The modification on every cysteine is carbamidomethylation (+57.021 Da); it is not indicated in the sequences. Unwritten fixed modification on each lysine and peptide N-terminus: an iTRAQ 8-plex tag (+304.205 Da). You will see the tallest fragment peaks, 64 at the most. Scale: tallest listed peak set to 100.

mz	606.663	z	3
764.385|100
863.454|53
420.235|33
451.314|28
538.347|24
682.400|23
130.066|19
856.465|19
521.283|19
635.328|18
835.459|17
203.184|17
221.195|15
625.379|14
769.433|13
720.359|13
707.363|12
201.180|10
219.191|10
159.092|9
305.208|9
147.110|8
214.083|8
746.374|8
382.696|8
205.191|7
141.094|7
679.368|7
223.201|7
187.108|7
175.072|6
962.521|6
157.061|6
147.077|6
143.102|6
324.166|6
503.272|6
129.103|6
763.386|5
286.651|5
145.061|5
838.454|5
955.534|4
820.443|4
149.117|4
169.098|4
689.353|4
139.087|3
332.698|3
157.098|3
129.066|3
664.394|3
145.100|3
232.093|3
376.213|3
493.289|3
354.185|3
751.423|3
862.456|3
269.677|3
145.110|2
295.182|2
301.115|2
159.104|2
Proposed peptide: DTWGVVSSGSSK [0.99]
Calculated monoisotopic mass: 1816.9781 Da; Share of listed intensity explained: 70%; Bond coverage: 11 of 11; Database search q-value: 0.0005; Observed mass: 1816.967 Da
Peak assignments: {"y1": 451.314, "y2": 538.347, "y2^2+": 269.677, "y3": 625.379, "y4": 682.400, "y5": 769.433, "y6": 856.465, "y7": 955.534, "b1": 420.235, "b2": 521.283, "b3": 707.363, "b4": 764.385, "b5": 863.454, "b6": 962.521, "y4-H2O": 664.394, "y4-H2O^2+": 332.698, "y5-H2O": 751.423, "y5-H2O^2+": 376.213, "y6-H2O": 838.454, "b2-H2O": 503.272, "b3-H2O": 689.353, "b4-H2O": 746.374, "a2": 493.289, "a3": 679.368, "a5": 835.459, "internal GV-CO": 129.103, "internal SG": 145.061, "internal SS-CO": 147.077, "internal SS-H2O": 157.061, "internal GV": 157.098, "internal VS-H2O": 169.098, "internal SS": 175.072, "internal VS": 187.108, "internal SSG-H2O": 214.083, "internal SSG": 232.093, "imm(W)": 159.092}

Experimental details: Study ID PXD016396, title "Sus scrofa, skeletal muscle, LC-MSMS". In terms of species, the sample is from Sus scrofa domesticus. The sample: run type: fraction series; strain: Duroc x Landrace x Large White crossbred; material: longissimus dorsi skeletal muscle; multiplexed diets: control (1.31% lysine), lysine deficiency (0.83% lysine), lysine rescue, pooled reference; fraction: 14. The protein sample was treated with trypsin for digestion. The fragmentation method was HCD, and the measurements were made on Orbitrap Fusion.